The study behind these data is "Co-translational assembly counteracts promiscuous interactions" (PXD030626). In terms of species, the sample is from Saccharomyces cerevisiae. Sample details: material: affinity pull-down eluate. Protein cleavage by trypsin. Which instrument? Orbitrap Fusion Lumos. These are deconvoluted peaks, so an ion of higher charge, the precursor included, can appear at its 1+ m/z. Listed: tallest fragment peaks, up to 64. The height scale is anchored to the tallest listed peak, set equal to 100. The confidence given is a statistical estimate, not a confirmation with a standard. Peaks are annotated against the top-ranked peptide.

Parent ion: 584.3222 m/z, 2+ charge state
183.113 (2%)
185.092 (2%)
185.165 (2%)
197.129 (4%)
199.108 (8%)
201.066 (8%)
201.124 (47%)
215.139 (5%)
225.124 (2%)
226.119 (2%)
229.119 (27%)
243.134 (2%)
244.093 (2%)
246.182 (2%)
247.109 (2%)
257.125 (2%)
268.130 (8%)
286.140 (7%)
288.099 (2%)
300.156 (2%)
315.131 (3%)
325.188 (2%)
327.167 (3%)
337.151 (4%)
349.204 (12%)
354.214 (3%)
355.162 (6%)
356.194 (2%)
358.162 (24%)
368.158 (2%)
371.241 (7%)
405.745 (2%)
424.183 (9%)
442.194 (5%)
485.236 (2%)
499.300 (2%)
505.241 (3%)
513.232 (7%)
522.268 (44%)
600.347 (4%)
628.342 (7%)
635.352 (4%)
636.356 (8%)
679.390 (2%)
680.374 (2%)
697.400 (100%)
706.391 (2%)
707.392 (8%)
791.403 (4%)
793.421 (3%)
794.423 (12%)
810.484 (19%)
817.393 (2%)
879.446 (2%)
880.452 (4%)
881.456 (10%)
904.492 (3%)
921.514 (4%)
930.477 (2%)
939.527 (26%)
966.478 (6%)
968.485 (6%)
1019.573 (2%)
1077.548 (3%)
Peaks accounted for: 371.241 -> y3 +PVR; 499.300 -> y4 +Q; 600.347 -> y5 +T; 697.400 -> y6 +P; 349.204 -> y6^2; 810.484 -> y7 +L; 405.745 -> y7^2; 939.527 -> y8 +E; 229.119 -> b2 +DI; 358.162 -> b3 +E; 354.214 -> y3-NH3; 679.390 -> y6-H2O; 680.374 -> y6-NH3; 921.514 -> y8-H2O; 201.124 -> a2; 197.129 -> internal-PV; 199.108 -> internal-PT; 215.139 -> internal-IE-CO; 225.124 -> internal-IE-H2O; 226.119 -> internal-QP; 243.134 -> internal-IE; 325.188 -> internal-QPV; 327.167 -> internal-PTQ
Top hit: DIELPTQPVR
Estimated probability: 99%
Monoisotopic mass: 1166.6295 Da
Precursor error: +0.3 ppm
Bond coverage: 6 of 9
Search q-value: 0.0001
Protein: Ubiquitin-binding protein CUE5 (CUE5, Q08412)
Position in protein: 146-155
Taxon: Saccharomyces cerevisiae